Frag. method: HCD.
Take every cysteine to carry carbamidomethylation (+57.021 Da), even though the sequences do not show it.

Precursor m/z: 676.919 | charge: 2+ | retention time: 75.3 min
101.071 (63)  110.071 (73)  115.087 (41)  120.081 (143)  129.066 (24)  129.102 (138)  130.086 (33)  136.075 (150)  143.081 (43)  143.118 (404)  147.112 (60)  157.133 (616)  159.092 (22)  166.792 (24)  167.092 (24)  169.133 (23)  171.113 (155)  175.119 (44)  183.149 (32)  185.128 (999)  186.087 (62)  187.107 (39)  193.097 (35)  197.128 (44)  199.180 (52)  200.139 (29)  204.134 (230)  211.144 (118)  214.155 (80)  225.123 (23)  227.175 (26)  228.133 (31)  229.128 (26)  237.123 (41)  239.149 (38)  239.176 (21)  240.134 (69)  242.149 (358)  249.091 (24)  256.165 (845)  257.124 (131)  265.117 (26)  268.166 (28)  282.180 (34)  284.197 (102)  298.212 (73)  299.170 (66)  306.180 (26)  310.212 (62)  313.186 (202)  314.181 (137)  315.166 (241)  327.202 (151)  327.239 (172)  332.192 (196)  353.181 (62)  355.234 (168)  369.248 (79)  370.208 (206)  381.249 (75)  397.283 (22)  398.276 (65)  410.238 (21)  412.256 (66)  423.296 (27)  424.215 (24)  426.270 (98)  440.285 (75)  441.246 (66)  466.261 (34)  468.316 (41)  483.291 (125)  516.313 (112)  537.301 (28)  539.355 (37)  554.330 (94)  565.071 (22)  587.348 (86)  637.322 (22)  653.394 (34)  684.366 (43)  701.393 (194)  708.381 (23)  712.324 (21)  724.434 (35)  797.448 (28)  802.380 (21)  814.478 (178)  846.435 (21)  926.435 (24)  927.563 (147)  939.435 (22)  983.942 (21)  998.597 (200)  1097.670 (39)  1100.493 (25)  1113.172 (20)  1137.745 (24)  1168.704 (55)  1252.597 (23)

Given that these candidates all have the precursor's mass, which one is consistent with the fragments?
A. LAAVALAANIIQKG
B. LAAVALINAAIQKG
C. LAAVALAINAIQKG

It is B, LAAVALINAAIQKG. Ion types: b and y; matched: 12 for A, 15 for B and 13 for C.

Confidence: 0.99
Fragment ions:
mz,ion
204.134,y_2
332.192,y_3
516.313,y_5
587.348,y_6
701.393,y_7
814.478,y_8
927.563,y_9
998.597,y_10
1097.670,y_11
1168.704,y_12
185.128,b_2
256.165,b_3
355.234,b_4
426.270,b_5
539.355,b_6
187.107,y_2-NH3
314.181,y_3-H2O
315.166,y_3-NH3
684.366,y_7-NH3
797.448,y_8-NH3
157.133,a_2
327.239,a_4
398.276,a_5
115.087,int(AA-CO)
143.081,int(AA)
143.118,int(AV-CO)
171.113,int(AV)
186.087,int(NA)
199.180,int(LI-CO)
200.139,int(IN-CO)
214.155,int(IQ-CO)
227.175,int(LI)
228.133,int(IN)
242.149,int(IQ)
257.124,int(NAA)
284.197,int(VAL)
298.212,int(ALI)
299.170,int(INA)
313.186,int(AIQ)
370.208,int(INAA)
397.283,int(VALI)
412.256,int(ALIN)
101.071,imm(Q)